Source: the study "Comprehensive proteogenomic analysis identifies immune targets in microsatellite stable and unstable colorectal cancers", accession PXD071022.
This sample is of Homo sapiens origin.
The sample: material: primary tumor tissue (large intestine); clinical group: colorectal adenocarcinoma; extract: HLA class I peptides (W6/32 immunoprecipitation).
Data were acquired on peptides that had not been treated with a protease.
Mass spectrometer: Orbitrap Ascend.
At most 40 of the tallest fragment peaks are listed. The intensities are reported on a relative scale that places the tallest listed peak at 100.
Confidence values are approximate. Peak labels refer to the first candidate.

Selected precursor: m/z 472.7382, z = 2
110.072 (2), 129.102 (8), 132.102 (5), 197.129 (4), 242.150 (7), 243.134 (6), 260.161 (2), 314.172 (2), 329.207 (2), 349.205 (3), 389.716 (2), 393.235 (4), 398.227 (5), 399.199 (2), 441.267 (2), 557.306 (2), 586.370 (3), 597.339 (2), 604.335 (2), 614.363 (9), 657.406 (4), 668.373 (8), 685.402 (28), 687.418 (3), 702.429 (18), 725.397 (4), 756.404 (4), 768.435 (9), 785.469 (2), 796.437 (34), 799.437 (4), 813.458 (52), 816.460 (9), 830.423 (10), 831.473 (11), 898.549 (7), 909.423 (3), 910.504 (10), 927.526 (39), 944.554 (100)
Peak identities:
mz,ion
132.102,y1
260.161,y3
604.335,y6
830.423,y8
242.150,y3-H2O
First choice: NPESKEAGL 60%; NVQLDDAGI 10%